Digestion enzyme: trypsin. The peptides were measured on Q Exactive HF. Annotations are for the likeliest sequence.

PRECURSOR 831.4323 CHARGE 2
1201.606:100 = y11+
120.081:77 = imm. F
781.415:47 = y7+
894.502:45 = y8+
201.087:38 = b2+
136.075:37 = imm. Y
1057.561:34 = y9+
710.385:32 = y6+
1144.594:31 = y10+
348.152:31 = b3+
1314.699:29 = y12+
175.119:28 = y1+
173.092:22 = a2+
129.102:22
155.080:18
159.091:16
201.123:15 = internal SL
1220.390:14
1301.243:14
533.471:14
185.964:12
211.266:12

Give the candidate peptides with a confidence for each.
EAFLGSYLASTFSLR
Probability correct: 99%
Not ruled out: none found

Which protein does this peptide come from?
60S ribosomal protein L6 (ASPBRDRAFT_64478, A0A1L9UQ94), residues 178 to 192.

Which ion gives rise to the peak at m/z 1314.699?
m/z 1314.699 is y12+: the last 12 residues (LGSYLASTFSLR), charge 1+.